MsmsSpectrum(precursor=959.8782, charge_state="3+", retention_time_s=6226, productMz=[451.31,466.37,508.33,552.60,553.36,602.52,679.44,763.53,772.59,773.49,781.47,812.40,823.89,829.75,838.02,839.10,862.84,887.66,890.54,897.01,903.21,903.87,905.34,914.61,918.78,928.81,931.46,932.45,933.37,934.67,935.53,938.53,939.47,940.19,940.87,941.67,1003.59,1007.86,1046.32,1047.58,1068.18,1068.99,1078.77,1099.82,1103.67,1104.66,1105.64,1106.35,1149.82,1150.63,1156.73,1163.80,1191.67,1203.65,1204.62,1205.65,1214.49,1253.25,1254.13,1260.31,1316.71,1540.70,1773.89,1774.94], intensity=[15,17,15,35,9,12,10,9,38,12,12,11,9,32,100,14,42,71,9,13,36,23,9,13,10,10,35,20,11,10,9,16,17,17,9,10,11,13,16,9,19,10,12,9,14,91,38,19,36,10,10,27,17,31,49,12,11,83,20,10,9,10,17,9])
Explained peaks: 451.31 is y_1, 602.52 is y_8 2+, 679.44 is b_11-H2O 2+, 772.59 is b_12-H2O 2+, 781.47 is b_12 2+, 838.02 is b_13 2+, 887.66 is b_14 2+, 938.53 is y_14 2+, 1003.59 is b_7, 1104.66 is y_7, 1105.64 is y_7 isotope, 1163.80 is b_19 2+, 1203.65 is y_8, 1214.49 is b_20 2+, 1316.71 is y_9, 1773.89 is b_14, 1774.94 is b_14 isotope
Possible peptides:
- [TMTpro]-VVSLNGELGDSWIVPLDNLTK[TMTpro] (0.90)
PTMs: a TMTpro tag on the N-terminus and a TMTpro tag on K21
Elemental formula: C118[13C]14H215N27[15N]4O39
Calculated mass: 2876.6145 Da
Bonds covered: 6 of 20
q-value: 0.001
Species: Homo sapiens

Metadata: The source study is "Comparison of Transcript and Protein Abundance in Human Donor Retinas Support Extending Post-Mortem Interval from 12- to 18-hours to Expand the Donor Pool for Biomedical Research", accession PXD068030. The sample was prepared from Homo sapiens. Experimental condition: material: retina (macular punch inferior to fovea); mixed in multiplex: post-mortem interval 12 h and 18 h, 7 donors; fraction: high pH fraction 31% acetonitrile. The protease used was trypsin. These are CID spectra acquired on Orbitrap Eclipse. MS2 resolution: low (0.5 m/z tolerance).